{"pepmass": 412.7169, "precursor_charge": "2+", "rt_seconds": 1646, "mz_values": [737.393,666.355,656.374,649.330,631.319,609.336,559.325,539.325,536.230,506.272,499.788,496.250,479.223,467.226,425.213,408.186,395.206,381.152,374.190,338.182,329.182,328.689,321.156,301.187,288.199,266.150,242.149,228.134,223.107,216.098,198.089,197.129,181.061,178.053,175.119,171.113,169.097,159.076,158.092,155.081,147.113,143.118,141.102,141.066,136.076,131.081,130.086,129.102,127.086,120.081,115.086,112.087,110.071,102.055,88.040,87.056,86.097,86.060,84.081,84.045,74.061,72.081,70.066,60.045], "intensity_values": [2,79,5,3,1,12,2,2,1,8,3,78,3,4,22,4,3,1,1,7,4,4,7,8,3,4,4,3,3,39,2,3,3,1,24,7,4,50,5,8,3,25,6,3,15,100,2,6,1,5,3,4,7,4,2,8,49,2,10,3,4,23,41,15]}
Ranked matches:
#1 SAGLASYR (99%)
PTMs: none; Matched intensity: 74%; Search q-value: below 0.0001; Protein: Phospholipid/glycerol acyltransferase (RAM_01115, A0A9R0NQE0)
Peak assignments: [(175.119, "y1"), (338.182, "y2"), (425.213, "y3"), (496.250, "y4"), (609.336, "y5"), (666.355, "y6"), (737.393, "y7"), (159.076, "b2"), (216.098, "b3"), (329.182, "b4"), (158.092, "y1-17"), (321.156, "y2-17"), (408.186, "y3-17"), (479.223, "y4-17"), (649.330, "y6-17"), (141.066, "b2-18"), (198.089, "b3-18"), (60.045, "a1"), (131.081, "a2"), (301.187, "a4"), (143.118, "int GL-28"), (171.113, "int GL"), (242.149, "int AGL"), (86.097, "L/I immonium"), (112.087, "R-17 immonium"), (136.076, "Y immonium")]

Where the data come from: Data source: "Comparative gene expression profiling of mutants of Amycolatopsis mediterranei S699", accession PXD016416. Source species: Amycolatopsis mediterranei S699. Sample details: material: cells. The enzyme used for digestion was trypsin. Instrument = Q Exactive.